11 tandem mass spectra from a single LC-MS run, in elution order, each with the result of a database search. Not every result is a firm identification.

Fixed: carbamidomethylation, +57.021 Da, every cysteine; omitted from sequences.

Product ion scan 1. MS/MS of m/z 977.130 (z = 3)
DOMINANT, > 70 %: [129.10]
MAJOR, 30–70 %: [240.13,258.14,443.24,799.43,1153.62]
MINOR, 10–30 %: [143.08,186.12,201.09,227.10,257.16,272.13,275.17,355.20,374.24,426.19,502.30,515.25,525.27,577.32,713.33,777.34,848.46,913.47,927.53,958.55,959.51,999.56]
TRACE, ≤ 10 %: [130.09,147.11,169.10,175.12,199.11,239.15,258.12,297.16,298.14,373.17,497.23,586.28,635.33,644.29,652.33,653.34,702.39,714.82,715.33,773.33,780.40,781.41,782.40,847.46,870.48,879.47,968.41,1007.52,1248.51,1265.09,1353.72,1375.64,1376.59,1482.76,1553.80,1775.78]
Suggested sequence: AAEKDEENSSEGKAEAEPEKPAEQVQK via the M+1 peak
Chance of being right: 99%
Monoisotopic mass: 2927.3632 Da | Bond coverage: 17 of 26
Ions assigned:
- y1-H2O, 129.10
- y1-NH3, 130.09
- b2, 143.08
- y1, 147.11
- y2-H2O, 257.16
- y2-NH3, 258.14
- b3, 272.13
- y2, 275.17
- internal-AEP, 298.14
- internal-PEK, 355.20
- internal-EKD, 373.17
- y3, 374.24
- b5-H2O, 497.23
- y4, 502.30
- b5, 515.25
- internal-PAEQV, 525.27
- y10++, 577.32
- b6, 644.29
- y6, 702.39
- b14-H2O++, 714.82
- b14-H2O++ iso1, 715.33
- b7, 773.33
- y7-H2O, 781.41
- y7-NH3, 782.40
- y7, 799.43
- y8, 927.53
- y10, 1153.62
- y23++, 1265.09
- y12, 1353.72
- y13, 1482.76
- y14, 1553.80
- b17, 1775.78

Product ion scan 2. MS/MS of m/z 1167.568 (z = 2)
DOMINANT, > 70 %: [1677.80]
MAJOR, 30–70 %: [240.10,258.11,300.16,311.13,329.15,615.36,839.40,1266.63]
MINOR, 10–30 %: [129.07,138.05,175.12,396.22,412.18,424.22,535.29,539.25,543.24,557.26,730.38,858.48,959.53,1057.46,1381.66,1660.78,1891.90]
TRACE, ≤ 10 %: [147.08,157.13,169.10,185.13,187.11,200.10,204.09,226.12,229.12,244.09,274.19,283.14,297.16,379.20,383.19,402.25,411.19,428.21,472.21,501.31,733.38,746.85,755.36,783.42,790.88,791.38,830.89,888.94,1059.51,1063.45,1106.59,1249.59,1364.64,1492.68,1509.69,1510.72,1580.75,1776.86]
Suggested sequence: EQAIDVPAQDCFTKDNVQVR via the M+1 peak
Chance of being right: 99%
Monoisotopic mass: 2332.1118 Da | Bond coverage: 18 of 19
Ions assigned:
- internal-AI-CO, 157.13
- internal-PA, 169.10
- y1, 175.12
- internal-AI, 185.13
- internal-QA, 200.10
- internal-ID, 229.12
- b2-H2O, 240.10
- internal-QD, 244.09
- b2, 258.11
- y2, 274.19
- internal-PAQ, 297.16
- internal-AID, 300.16
- b3-H2O, 311.13
- b3, 329.15
- internal-DVPA, 383.19
- internal-VPAQ, 396.22
- y3, 402.25
- internal-PAQD, 412.18
- b4-H2O, 424.22
- internal-QAID, 428.21
- y4, 501.31
- b5-H2O, 539.25
- b5, 557.26
- y5, 615.36
- y6, 730.38
- y12++, 755.36
- y13++, 790.88
- y13++ iso1, 791.38
- y14-NH3++, 830.89
- y14++, 839.40
- y7, 858.48
- y15++, 888.94
- y8, 959.53
- y9, 1106.59
- y10-NH3, 1249.59
- y10, 1266.63
- y11, 1381.66
- y12-NH3, 1492.68
- y13, 1580.75
- y14-NH3, 1660.78
- y14, 1677.80
- y15, 1776.86
- y16, 1891.90

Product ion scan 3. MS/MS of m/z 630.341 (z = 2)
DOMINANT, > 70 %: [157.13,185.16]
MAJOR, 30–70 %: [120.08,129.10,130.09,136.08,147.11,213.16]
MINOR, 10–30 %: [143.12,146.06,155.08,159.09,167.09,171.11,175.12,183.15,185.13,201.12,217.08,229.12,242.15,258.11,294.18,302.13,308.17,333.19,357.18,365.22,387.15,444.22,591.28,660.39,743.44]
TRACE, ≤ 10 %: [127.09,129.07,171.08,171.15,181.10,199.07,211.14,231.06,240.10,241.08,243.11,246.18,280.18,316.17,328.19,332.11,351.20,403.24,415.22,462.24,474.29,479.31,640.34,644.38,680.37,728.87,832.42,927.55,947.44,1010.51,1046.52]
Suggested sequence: IVVDIQEEWK via the M+1 peak
Chance of being right: 99%
Monoisotopic mass: 1257.6605 Da | Bond coverage: 7 of 9
Ions assigned:
- y1-H2O, 129.10
- y1-NH3, 130.09
- y1, 147.11
- imm. W, 159.09
- a2, 185.16
- b2, 213.16
- y2-NH3, 316.17
- internal-VDI, 328.19
- y2, 333.19
- internal-DIQ, 357.18
- internal-QEE, 387.15
- y3-H2O, 444.22
- y3, 462.24
- y4, 591.28
- y6, 832.42
- y7, 947.44
- y8, 1046.52

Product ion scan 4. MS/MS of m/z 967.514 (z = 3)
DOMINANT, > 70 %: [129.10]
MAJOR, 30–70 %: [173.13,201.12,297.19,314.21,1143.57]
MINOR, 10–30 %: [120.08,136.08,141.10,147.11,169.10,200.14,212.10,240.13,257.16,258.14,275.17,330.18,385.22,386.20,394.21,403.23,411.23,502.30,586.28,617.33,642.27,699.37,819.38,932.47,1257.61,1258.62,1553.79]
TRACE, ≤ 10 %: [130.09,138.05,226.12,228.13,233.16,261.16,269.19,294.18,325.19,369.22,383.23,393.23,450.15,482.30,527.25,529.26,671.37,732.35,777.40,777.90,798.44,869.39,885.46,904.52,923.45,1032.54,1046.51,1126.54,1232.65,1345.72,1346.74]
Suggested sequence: SLLFSVKEN(+0.98)GVGIPAKNPNLSDDVQQK via the M+2 peak
Chance of being right: 90%
Monoisotopic mass: 2897.5135 Da | Bond coverage: 16 of 26
Ions assigned:
- imm. F, 120.08
- y1-H2O, 129.10
- y1-NH3, 130.09
- internal-PA-CO, 141.10
- y1, 147.11
- internal-PA, 169.10
- a2, 173.13
- internal-AK, 200.14
- b2, 201.12
- internal-NP, 212.10
- internal-NL, 228.13
- internal-LF-CO, 233.16
- y2-H2O, 257.16
- y2-NH3, 258.14
- internal-LF, 261.16
- y2, 275.17
- internal-PAK, 297.19
- b3, 314.21
- internal-PNL, 325.19
- y3-H2O, 385.22
- y3-NH3, 386.20
- y3, 403.23
- internal-PAKN, 411.23
- y4, 502.30
- y5, 617.33
- internal-PNLSDD, 642.27
- y6, 732.35
- y14++, 777.40
- y14++ iso1, 777.90
- y7, 819.38
- b8, 904.52
- y8, 932.47
- y9, 1046.51
- y10-NH3, 1126.54
- y10, 1143.57
- b12, 1232.65
- y11, 1257.61
- y11 iso1, 1258.62
- y14, 1553.79

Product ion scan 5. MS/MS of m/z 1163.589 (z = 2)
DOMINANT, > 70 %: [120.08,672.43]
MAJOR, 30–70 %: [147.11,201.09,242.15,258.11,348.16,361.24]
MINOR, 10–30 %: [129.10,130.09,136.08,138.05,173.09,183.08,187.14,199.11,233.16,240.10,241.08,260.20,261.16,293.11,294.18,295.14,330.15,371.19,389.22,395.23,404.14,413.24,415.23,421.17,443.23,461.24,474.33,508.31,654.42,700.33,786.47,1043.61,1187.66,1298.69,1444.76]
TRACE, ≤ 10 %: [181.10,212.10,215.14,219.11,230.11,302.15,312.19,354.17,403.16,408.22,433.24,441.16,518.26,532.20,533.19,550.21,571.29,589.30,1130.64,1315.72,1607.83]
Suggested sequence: EAFLQEYEQGSGSLNPTITLK via the M+1 peak
Chance of being right: 99%
Monoisotopic mass: 2324.1536 Da | Bond coverage: 16 of 20
Ions assigned:
- imm. F, 120.08
- y1-H2O, 129.10
- y1-NH3, 130.09
- imm. Y, 136.08
- y1, 147.11
- a2, 173.09
- internal-PT-H2O, 181.10
- b2-H2O, 183.08
- internal-TI-CO, 187.14
- internal-PT, 199.11
- b2, 201.09
- internal-NP, 212.10
- internal-TI, 215.14
- internal-AF, 219.11
- internal-QE-CO, 230.11
- internal-FL-CO, 233.16
- internal-QE-H2O, 240.10
- internal-LQ, 242.15
- internal-QE, 258.11
- y2, 260.20
- internal-FL, 261.16
- internal-EY, 293.11
- internal-PTI-H2O, 294.18
- internal-PTI, 312.19
- b3-H2O, 330.15
- b3, 348.16
- y3, 361.24
- internal-LQE, 371.19
- internal-FLQ, 389.22
- internal-QEY-H2O, 403.16
- internal-PTIT, 413.24
- internal-QEY, 421.17
- a4, 433.24
- b4-H2O, 443.23
- b4, 461.24
- y4, 474.33
- internal-FLQE, 518.26
- internal-QEYE, 550.21
- b5-H2O, 571.29
- b5, 589.30
- y6-H2O, 654.42
- y6, 672.43
- b6-H2O, 700.33
- y7, 786.47
- y10, 1043.61
- y11, 1130.64
- y12, 1187.66
- y13-NH3, 1298.69
- y13, 1315.72
- y14, 1444.76
- y15, 1607.83

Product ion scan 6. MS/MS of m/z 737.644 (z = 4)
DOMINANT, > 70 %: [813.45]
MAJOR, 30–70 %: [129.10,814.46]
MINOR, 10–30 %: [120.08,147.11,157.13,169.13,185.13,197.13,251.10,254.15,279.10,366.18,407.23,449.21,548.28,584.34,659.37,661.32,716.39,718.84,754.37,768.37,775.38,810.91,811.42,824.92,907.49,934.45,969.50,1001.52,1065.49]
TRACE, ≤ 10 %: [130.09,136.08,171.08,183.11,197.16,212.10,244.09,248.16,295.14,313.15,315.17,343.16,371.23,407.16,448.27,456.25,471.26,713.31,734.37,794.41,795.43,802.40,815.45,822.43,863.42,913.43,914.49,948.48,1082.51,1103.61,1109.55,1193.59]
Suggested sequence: KIETFDEAMKGADVLIALSTPGPNTVTK via the M+1 peak
Chance of being right: 99%
Monoisotopic mass: 2945.5420 Da | Bond coverage: 18 of 27
Ions assigned:
- imm. F, 120.08
- y1-H2O, 129.10
- y1-NH3, 130.09
- y1, 147.11
- internal-IA-CO, 157.13
- internal-IA, 185.13
- internal-PN, 212.10
- internal-GAD, 244.09
- y2, 248.16
- internal-PNT-H2O, 295.14
- internal-PNT, 313.15
- internal-NTV, 315.17
- internal-GADV, 343.16
- internal-PGPN, 366.18
- b3, 371.23
- y8++, 407.23
- y4, 448.27
- y6, 659.37
- b12++, 661.32
- y7, 716.39
- b13++, 718.84
- b6, 734.37
- b14++, 768.37
- y8-H2O, 795.43
- y8, 813.45
- b15++, 824.92
- b7, 863.42
- y9, 914.49
- b8, 934.45
- y10, 1001.52
- b9, 1065.49
- b10, 1193.59

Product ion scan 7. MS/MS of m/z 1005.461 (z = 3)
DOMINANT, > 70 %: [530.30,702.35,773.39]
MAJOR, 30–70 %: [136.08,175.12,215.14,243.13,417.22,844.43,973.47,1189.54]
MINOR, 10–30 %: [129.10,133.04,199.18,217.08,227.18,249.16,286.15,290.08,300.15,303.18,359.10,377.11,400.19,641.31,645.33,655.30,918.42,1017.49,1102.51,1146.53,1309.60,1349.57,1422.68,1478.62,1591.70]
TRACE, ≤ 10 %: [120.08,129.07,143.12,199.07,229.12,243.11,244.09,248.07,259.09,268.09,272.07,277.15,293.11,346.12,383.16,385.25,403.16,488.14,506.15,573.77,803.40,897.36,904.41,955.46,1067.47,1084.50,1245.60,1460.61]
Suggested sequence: LEGIDM(+15.99)KDVEYIIECSEEAAGDINQR via the M+1 peak
Chance of being right: 99%
Monoisotopic mass: 3012.3692 Da | Bond coverage: 21 of 25
Ions assigned:
- internal-AG, 129.07
- imm. C(cam), 133.04
- imm. Y, 136.08
- y1, 175.12
- internal-SE-H2O, 199.07
- internal-II-CO, 199.18
- a2, 215.14
- internal-SE, 217.08
- internal-II, 227.18
- internal-ID, 229.12
- internal-NQ, 243.11
- b2, 243.13
- internal-AGD, 244.09
- internal-CS, 248.07
- internal-YI-CO, 249.16
- internal-EE, 259.09
- internal-EC-H2O, 272.07
- internal-YI, 277.15
- y2-NH3, 286.15
- internal-EC, 290.08
- internal-EY, 293.11
- b3, 300.15
- y2, 303.18
- internal-SEE, 346.12
- internal-ECS-H2O, 359.10
- internal-ECS, 377.11
- y3-NH3, 400.19
- internal-IEC, 403.16
- y3, 417.22
- y4, 530.30
- b10++, 573.77
- y5, 645.33
- b11++, 655.30
- y6, 702.35
- y7, 773.39
- b7, 803.40
- y8, 844.43
- b15-NH3++, 904.41
- b8, 918.42
- y9-H2O, 955.46
- y9, 973.47
- b9, 1017.49
- y10-H2O, 1084.50
- y10, 1102.51
- b10, 1146.53
- y11, 1189.54
- b11-CH4SO, 1245.60
- b11, 1309.60
- y12, 1349.57
- b12, 1422.68
- y13-H2O, 1460.61
- y13, 1478.62
- y14, 1591.70

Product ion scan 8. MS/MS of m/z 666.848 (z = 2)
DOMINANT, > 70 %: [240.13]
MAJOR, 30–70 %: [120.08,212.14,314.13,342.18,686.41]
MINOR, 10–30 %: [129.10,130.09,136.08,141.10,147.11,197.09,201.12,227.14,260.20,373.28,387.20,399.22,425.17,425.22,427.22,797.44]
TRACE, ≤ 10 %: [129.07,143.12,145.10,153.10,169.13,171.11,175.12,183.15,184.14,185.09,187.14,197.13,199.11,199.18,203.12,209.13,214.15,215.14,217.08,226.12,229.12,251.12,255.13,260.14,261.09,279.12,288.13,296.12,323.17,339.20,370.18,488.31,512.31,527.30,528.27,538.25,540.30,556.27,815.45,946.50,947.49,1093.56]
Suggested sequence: (+26.02)-VNFMEPTDLLK
Chance of being right: 80%
Runners-up: none of these (prob. 20%)
Ions assigned:
- imm. F, 120.08
- y1-H2O, 129.10
- y1-NH3, 130.09
- y1, 147.11
- internal-PT-CO, 171.11
- internal-PT, 199.11
- internal-DL-CO, 201.12
- a2, 212.14
- internal-TD, 217.08
- internal-DL, 229.12
- b2, 240.13
- internal-FM-CO, 251.12
- y2, 260.20
- internal-ME, 261.09
- internal-FM, 279.12
- internal-PTD-H2O, 296.12
- internal-PTD, 314.13
- b3-NH3, 370.18
- y3, 373.28
- b3, 387.20
- y7-H2O++, 399.22
- internal-PTDL, 427.22
- y4, 488.31
- internal-PTDLL, 540.30
- y6, 686.41
- y7-H2O, 797.44
- y7, 815.45
- y9, 1093.56

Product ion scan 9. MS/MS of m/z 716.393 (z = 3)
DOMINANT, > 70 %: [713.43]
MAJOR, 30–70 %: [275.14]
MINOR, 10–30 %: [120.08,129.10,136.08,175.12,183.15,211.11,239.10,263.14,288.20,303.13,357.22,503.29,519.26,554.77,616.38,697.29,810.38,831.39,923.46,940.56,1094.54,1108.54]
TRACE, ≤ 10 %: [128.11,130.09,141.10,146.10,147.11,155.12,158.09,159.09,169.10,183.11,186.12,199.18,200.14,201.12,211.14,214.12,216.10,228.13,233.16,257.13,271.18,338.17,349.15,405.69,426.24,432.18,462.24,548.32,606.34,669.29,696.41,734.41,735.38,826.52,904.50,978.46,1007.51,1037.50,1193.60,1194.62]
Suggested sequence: (+26.02)-EFEAGHLLNAVNIPLSQLR
Chance of being right: 90%
Monoisotopic mass: 2146.1535 Da | Bond coverage: 14 of 18
Ions assigned:
- imm. F, 120.08
- y1-NH3, 158.09
- y1, 175.12
- internal-LS-H2O, 183.11
- internal-IP-CO, 183.15
- internal-VN-CO, 186.12
- internal-LN-CO, 200.14
- internal-LS, 201.12
- internal-IP, 211.14
- internal-VN, 214.12
- internal-SQ, 216.10
- internal-LN, 228.13
- y2-NH3, 271.18
- a2, 275.14
- y2, 288.20
- b2, 303.13
- b6++, 349.15
- y6++, 357.22
- b7++, 405.69
- internal-PLSQ, 426.24
- b3, 432.18
- b8++, 462.24
- y4, 503.29
- b9++, 519.26
- b10++, 554.77
- y5, 616.38
- a6, 669.29
- y6-NH3, 696.41
- b6, 697.29
- y6, 713.43
- b7, 810.38
- y7, 826.52
- b8, 923.46
- y8, 940.56
- b9, 1037.50
- b10, 1108.54

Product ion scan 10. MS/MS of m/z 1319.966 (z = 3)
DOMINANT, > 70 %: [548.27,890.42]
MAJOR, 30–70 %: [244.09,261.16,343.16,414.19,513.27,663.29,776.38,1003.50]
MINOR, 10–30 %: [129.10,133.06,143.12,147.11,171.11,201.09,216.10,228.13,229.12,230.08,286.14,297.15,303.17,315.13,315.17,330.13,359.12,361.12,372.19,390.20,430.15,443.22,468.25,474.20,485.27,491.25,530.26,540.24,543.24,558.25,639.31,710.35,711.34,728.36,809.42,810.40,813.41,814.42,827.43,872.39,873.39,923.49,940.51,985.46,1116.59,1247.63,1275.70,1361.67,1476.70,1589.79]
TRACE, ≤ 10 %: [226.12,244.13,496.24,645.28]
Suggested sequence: AVDQVNTVIAEELDGADALDQAEIDNMLINLDGTENK via the M+1 peak
Chance of being right: 85%
Runners-up: AVDQVNTVIAEELDGADALDQ(+0.98)AEIDNMLINLDGTENK (prob. 15%)
The extra dalton could be deamidation or an isotope peak.
Monoisotopic mass: 3955.8845 Da | Bond coverage: 21 of 36
Ions assigned (first sequence):
- y1-H2O, 129.10
- a2, 143.12
- y1, 147.11
- b2, 171.11
- internal-AE, 201.09
- internal-NT, 216.10
- internal-QV, 228.13
- internal-LD, 229.12
- internal-DN, 230.08
- internal-DQ, 244.09
- y2-NH3, 244.13
- y2, 261.16
- b3, 286.14
- internal-VNT-H2O, 297.15
- internal-DQA, 315.13
- internal-VNT, 315.17
- internal-AEE, 330.13
- internal-VDQ, 343.16
- internal-DGAD, 359.12
- internal-DNM, 361.12
- y3-H2O, 372.19
- y3, 390.20
- b4, 414.19
- internal-IAEE, 443.22
- internal-IDNM, 474.20
- a5, 485.27
- y4, 491.25
- b5-NH3, 496.24
- b5, 513.27
- y5-H2O, 530.26
- y5, 548.27
- y6-H2O, 645.28
- y6, 663.29
- b7-H2O, 710.35
- b7, 728.36
- y7, 776.38
- b8-H2O, 809.42
- b8-NH3, 810.40
- b8, 827.43
- y8-NH3, 873.39
- y8, 890.42
- b9-NH3, 923.49
- b9, 940.51
- y9, 1003.50
- y10, 1116.59
- y11, 1247.63
- y12, 1361.67
- y13, 1476.70
- y14, 1589.79

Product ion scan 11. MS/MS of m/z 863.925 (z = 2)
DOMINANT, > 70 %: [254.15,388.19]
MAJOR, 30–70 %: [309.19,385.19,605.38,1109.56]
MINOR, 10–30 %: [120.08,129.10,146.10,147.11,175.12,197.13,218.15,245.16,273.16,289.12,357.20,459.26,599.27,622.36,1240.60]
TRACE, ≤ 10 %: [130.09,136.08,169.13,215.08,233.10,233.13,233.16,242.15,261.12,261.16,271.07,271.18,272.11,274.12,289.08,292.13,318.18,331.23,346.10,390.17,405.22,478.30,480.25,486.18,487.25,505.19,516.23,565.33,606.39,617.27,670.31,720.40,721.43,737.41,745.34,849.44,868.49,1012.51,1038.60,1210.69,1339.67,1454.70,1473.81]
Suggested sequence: (+26.02)-VFDVMPYEDGFLLR
Chance of being right: 85%
Runners-up: none of these (prob. 15%)
Monoisotopic mass: 1725.8436 Da | Bond coverage: 9 of 13
Ions assigned:
- imm. F, 120.08
- imm. Y, 136.08
- y1, 175.12
- a2, 245.16
- y2-NH3, 271.18
- b2, 273.16
- internal-GFL, 318.18
- b3, 388.19
- internal-PYE, 390.17
- a4, 459.26
- b4, 487.25
- internal-PYED, 505.19
- y5, 605.38
- y6, 720.40
- y7, 849.44
- y8, 1012.51
- y9, 1109.56
- y10, 1240.60
- y11, 1339.67
- y12, 1454.70

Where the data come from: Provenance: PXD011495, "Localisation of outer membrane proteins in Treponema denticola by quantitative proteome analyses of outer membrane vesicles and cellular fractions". The sample is from Treponema denticola ATCC 35405. Experimental condition: strain: ATCC 35405. Protease used: trypsin. Note that the instrument was Q Exactive.